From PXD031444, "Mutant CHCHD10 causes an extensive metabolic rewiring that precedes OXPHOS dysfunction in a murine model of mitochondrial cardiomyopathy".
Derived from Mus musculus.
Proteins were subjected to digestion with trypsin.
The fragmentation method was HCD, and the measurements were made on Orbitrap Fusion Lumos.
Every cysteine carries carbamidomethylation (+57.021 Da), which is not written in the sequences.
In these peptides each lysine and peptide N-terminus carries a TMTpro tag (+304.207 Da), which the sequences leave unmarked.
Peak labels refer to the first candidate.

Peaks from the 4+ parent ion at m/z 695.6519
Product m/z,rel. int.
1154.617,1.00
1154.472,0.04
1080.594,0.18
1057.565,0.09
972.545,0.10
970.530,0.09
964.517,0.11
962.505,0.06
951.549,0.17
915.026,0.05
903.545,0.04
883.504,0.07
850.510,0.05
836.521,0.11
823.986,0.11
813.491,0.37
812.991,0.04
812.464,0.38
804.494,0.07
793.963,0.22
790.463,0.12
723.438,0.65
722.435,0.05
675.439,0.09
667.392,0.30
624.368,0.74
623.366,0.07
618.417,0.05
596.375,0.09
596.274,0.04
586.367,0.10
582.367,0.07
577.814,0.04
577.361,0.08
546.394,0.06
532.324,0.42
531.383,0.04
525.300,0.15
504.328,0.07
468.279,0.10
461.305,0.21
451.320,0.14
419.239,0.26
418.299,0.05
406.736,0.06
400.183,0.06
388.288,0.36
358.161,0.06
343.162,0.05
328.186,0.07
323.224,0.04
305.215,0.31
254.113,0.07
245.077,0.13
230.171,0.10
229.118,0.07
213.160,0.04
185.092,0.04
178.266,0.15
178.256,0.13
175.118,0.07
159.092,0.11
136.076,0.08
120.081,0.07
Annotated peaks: 175.118 = y1, 586.367 = y5, 812.464 = y7, 406.736 = y7^2, 883.504 = y8, 970.530 = y9, 1057.565 = y10, 1154.617 = y11, 577.814 = y11^2, 793.963 = y12^2, 850.510 = y13^2, 915.026 = y14^2, 972.545 = y15^2, 468.279 = b1, 525.300 = b2, 624.368 = b3, 723.438 = b4, 836.521 = b5, 951.549 = b6, 1080.594 = b7, 813.491 = b9^2, 804.494 = b9-18^2, 596.375 = a3, 185.092 = int(PS), 213.160 = int(VL), 229.118 = int(LD), 245.077 = int(DE), 328.186 = int(VLD), 343.162 = int(PSSA), 358.161 = int(LDE), 546.394 = int(IK), 675.439 = int(EIK), 790.463 = int(DEIK), 136.076 = imm(Y), 305.215 = whole tag
Candidates, best first: {"YGVVLDEIKPSSAPELQAVR": "99%"}
Calculated monoisotopic mass: 2778.5777 Da
Share of listed intensity explained: 64%
Backbone bonds with an ion: 15 of 19
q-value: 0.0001
Protein match: Coatomer subunit epsilon (Cope, O89079)
Taxon: Mus musculus